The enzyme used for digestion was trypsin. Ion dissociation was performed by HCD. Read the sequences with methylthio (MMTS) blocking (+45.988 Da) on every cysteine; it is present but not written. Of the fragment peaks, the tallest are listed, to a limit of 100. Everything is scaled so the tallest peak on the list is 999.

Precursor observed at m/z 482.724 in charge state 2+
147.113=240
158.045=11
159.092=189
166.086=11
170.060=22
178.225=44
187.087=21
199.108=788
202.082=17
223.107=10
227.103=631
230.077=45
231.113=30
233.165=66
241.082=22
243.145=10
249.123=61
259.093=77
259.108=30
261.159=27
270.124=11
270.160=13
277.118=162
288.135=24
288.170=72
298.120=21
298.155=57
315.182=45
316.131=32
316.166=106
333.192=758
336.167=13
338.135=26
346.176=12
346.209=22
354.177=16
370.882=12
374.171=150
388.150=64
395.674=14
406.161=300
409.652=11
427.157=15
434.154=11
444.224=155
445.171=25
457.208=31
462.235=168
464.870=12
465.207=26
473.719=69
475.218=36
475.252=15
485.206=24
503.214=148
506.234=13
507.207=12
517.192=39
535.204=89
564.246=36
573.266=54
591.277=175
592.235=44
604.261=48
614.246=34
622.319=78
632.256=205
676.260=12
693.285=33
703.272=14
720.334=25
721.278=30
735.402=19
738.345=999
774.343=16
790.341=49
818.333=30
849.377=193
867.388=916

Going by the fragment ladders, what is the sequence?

The precursor at m/z 482.724, charge 2+, has a neutral mass of 963.433 Da.

y series, read from the C-terminus, beginning at water plus a proton (19.018):
y1 147.113: +128.095 = K
y2 333.192: +186.079 = W
y3 462.235: +129.043 = E
y4 591.277: +129.042 = E
y5 738.345: +147.068 = F
y6 867.388: +129.043 = E
The gap from the last y ion to the whole peptide (MH+) is 97.05, which corresponds to P

b series read N-terminus first; origin at a proton (1.007):
b2 227.103: +226.096 = a gap that may be E + P (this step gives no order)
b3 374.171: +147.068 = F
b4 503.214: +129.043 = E
b5 632.256: +129.042 = E
b6 818.333: +186.077 = W
Gap from the last b ion to MH+ - H2O: 128.10 = K

The peptide matched here is PEFEEWK; its mass is calculated as 963.434 Da.

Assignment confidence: 99%
Peak annotations: 147.113 is y1, 159.092 is immonium W, 199.108 is a2, 227.103 is b2, 241.082 is int. EE-H2O, 249.123 is int. EF-CO, 259.093 is int. EE, 259.108 is int. EF-H2O, 277.118 is int. EF, 288.135 is int. EW-CO, 298.120 is int. EW-H2O, 315.182 is y2-H2O, 316.131 is int. EW, 316.166 is y2-NH3, 333.192 is y2, 346.176 is a3, 374.171 is b3, 388.150 is int. EFE-H2O, 406.161 is int. EFE, 444.224 is y3-H2O, 445.171 is int. EEW, 462.235 is y3, 473.719 is prec-H2O++, 475.218 is a4, 485.206 is b4-H2O, 503.214 is b4, 535.204 is int. EFEE, 573.266 is y4-H2O, 591.277 is y4, 604.261 is a5, 614.246 is b5-H2O, 632.256 is b5, 720.334 is y5-H2O, 738.345 is y5, 790.341 is a6, 818.333 is b6, 849.377 is y6-H2O, 867.388 is y6